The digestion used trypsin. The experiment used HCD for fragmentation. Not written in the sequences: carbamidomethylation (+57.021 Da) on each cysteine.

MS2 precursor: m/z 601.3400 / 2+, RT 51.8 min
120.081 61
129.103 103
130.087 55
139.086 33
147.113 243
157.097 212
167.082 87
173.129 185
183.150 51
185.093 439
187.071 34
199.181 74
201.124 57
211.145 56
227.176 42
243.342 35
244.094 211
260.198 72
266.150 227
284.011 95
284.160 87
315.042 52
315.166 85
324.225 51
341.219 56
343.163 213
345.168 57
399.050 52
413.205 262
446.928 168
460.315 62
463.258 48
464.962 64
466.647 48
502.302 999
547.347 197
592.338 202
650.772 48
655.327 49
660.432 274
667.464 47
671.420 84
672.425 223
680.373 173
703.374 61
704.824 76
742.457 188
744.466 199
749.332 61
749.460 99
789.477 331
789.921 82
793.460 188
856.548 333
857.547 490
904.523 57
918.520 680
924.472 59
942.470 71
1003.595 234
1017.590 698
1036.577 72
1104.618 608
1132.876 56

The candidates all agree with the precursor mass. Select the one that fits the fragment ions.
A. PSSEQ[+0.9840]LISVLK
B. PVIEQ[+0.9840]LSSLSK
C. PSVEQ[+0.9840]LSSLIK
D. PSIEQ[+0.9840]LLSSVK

Candidate C: PSVEQ[+0.9840]LSSLIK.

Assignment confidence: high, 99%
Ion assignments: 147.11 is y1, 260.20 is y2, 460.32 is y4, 547.35 is y5, 660.43 is y6, 789.48 is y7, 918.52 is y8, 1017.59 is y9, 1104.62 is y10, 185.09 is b2, 284.16 is b3, 413.21 is b4, 655.33 is b6, 129.10 is y1-H2O, 130.09 is y1-NH3, 167.08 is b2-H2O, 266.15 is b3-H2O, 924.47 is b9-H2O, 157.10 is a2, 592.34 is precursor-H2O++, 173.13 is LS-CO internal, 199.18 is LI-CO internal, 201.12 is LS internal, 227.18 is LI internal